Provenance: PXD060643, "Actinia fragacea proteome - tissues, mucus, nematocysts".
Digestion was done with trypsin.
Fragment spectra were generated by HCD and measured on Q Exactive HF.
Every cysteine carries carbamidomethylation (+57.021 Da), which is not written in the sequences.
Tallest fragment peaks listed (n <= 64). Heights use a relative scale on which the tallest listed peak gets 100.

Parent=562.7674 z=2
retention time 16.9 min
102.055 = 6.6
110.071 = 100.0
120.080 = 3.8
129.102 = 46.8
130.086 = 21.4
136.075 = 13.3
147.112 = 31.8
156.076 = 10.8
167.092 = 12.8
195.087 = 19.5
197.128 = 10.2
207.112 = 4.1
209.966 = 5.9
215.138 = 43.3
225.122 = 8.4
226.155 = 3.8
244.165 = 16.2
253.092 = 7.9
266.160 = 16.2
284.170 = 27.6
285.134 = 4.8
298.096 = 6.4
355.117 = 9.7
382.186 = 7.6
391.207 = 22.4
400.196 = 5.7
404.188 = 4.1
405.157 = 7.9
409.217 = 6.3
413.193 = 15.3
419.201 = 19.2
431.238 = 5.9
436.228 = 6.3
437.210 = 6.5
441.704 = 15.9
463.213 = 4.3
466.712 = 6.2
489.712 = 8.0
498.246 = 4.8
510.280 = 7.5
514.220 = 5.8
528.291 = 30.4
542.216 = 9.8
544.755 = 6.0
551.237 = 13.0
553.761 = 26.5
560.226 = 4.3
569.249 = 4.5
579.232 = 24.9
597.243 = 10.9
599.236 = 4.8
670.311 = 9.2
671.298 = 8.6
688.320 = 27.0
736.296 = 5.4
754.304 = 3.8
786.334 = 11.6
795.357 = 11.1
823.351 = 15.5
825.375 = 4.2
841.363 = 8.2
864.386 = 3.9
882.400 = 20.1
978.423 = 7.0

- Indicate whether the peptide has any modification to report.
  No, none.

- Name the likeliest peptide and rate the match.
  ELGHCPFHK
How sure: 0.99
Runners-up: n/a

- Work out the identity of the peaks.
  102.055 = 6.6 [a1]
110.071 = 100.0 [imm H]
120.080 = 3.8 [imm F]
129.102 = 46.8 [y1-H2O]
130.086 = 21.4 [y1-NH3]
136.075 = 13.3 [n/a]
147.112 = 31.8 [y1]
156.076 = 10.8 [n/a]
167.092 = 12.8 [internal-GH-CO]
195.087 = 19.5 [internal-GH]
197.128 = 10.2 [n/a]
207.112 = 4.1 [n/a]
209.966 = 5.9 [n/a]
215.138 = 43.3 [a2]
225.122 = 8.4 [b2-H2O]
226.155 = 3.8 [n/a]
244.165 = 16.2 [n/a]
253.092 = 7.9 [n/a]
266.160 = 16.2 [y2-H2O]
284.170 = 27.6 [y2]
285.134 = 4.8 [internal-FH]
298.096 = 6.4 [internal-HC]
355.117 = 9.7 [internal-GHC]
382.186 = 7.6 [internal-PFH]
391.207 = 22.4 [n/a]
400.196 = 5.7 [n/a]
404.188 = 4.1 [n/a]
405.157 = 7.9 [internal-CPF]
409.217 = 6.3 [a4]
413.193 = 15.3 [y6²⁺]
419.201 = 19.2 [b4-H2O]
431.238 = 5.9 [y3]
436.228 = 6.3 [n/a]
437.210 = 6.5 [b4]
441.704 = 15.9 [y7²⁺]
463.213 = 4.3 [n/a]
466.712 = 6.2 [n/a]
489.712 = 8.0 [b8²⁺]
498.246 = 4.8 [y8²⁺]
510.280 = 7.5 [y4-H2O]
514.220 = 5.8 [n/a]
528.291 = 30.4 [y4]
542.216 = 9.8 [internal-HCPF]
544.755 = 6.0 [n/a]
551.237 = 13.0 [n/a]
553.761 = 26.5 [prec-H2O²⁺]
560.226 = 4.3 [n/a]
569.249 = 4.5 [a5]
579.232 = 24.9 [b5-H2O]
597.243 = 10.9 [b5]
599.236 = 4.8 [n/a]
670.311 = 9.2 [n/a]
671.298 = 8.6 [y5-NH3]
688.320 = 27.0 [y5]
736.296 = 5.4 [n/a]
754.304 = 3.8 [n/a]
786.334 = 11.6 [n/a]
795.357 = 11.1 [n/a]
823.351 = 15.5 [b7-H2O]
825.375 = 4.2 [y6]
841.363 = 8.2 [b7]
864.386 = 3.9 [n/a]
882.400 = 20.1 [y7]
978.423 = 7.0 [b8]